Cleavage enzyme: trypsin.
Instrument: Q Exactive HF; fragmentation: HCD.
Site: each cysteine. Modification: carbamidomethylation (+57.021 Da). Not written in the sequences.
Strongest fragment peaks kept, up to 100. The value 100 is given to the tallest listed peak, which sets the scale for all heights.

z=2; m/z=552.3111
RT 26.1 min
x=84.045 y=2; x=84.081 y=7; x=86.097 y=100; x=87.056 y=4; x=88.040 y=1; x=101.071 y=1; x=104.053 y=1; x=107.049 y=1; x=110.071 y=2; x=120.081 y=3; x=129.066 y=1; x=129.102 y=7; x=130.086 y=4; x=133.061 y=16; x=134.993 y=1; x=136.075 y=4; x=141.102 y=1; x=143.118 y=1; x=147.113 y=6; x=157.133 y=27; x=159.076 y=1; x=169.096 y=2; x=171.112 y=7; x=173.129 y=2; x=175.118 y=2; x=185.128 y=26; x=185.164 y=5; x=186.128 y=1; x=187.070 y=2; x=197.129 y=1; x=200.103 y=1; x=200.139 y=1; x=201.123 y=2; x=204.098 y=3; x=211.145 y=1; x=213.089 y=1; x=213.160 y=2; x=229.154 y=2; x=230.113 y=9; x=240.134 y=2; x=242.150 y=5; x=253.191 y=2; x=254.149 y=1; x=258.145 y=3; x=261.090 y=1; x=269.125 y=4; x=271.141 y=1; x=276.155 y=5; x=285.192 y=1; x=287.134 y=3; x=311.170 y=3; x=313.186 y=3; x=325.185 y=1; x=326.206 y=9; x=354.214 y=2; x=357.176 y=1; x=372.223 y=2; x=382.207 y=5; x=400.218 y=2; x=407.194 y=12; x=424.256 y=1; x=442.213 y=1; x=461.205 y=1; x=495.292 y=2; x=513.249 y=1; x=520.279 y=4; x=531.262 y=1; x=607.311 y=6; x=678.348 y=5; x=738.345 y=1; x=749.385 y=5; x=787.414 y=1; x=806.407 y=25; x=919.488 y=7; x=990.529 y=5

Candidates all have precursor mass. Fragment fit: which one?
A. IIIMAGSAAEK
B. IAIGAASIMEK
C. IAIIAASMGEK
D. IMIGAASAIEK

IAIGAASIMEK (B). Matched b and y ions per candidate: 3 for A, 11 for B, 6 for C and 3 for D.

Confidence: very strong, 99%
Peak labels: y1+ 147.113; y2+ 276.155; y3+ 407.194; y4+ 520.279; y5+ 607.311; y6+ 678.348; y7+ 749.385; y8+ 806.407; y9+ 919.488; y10+ 990.529; b2+ 185.128; y1-H2O+ 129.102; y1-NH3+ 130.086; y2-H2O+ 258.145; a2+ 157.133; internal GA-CO 101.071; internal GA 129.066; internal IG-CO 143.118; internal AS 159.076; internal IG 171.112; internal SI-CO 173.129; internal GAA 200.103; internal SI 201.123; internal AAS 230.113; internal AIG 242.150; internal ME 261.090; internal GAAS 287.134; internal AIGA 313.186; internal SIME 461.205; E-H2O immonium 84.045; K-NH3 immonium 84.081; L/I immonium 86.097; M immonium 104.053